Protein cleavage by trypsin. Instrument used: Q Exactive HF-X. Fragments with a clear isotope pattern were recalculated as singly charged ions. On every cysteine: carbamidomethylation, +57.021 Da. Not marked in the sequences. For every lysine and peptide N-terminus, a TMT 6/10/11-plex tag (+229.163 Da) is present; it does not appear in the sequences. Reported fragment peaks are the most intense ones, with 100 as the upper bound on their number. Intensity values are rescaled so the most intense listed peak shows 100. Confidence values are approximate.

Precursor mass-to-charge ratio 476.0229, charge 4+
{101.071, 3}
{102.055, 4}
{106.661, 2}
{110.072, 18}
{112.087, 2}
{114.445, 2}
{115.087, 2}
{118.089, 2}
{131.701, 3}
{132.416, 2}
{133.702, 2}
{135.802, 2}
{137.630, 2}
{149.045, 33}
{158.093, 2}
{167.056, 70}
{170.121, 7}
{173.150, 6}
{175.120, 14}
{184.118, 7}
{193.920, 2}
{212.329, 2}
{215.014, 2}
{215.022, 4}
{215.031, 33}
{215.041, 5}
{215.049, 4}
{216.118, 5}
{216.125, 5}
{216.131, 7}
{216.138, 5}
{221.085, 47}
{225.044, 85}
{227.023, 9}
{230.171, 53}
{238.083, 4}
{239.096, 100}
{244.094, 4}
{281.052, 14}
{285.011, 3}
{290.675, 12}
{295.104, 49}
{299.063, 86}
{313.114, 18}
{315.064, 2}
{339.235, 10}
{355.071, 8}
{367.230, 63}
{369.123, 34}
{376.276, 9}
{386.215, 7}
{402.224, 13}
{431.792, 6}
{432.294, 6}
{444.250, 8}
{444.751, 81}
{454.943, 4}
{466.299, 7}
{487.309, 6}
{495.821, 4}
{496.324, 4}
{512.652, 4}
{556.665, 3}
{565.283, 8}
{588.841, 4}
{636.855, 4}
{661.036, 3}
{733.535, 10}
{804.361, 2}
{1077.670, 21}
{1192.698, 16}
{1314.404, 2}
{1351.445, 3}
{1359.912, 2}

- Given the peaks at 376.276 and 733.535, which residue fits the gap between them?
  A residue mass of 357.258, that of lysine (K) with a TMT 6/10/11-plex tag, matches the observed gap of 357.259.

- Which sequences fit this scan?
  HVNEDSQEKK
Conf.: confident

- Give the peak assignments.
  367.230 b1+, 230.171 cleaved tag, 1077.670 y5+, 110.072 immonium H, 1192.698 y6+, 290.675 b3++, 733.535 y2+, 339.235 a1+, 376.276 y1+, 184.118 b1++, 466.299 b2+, 432.294 y3++ 13C, 487.309 y4-NH3++, 431.792 y3++, 496.324 y4++ 13C, 495.821 y4++, 102.055 immonium E, 101.071 immonium Q

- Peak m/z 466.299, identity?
  m/z 466.299: b2+, the first 2 residues (HV), charge 1+.

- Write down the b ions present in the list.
  b1, b2 and b3.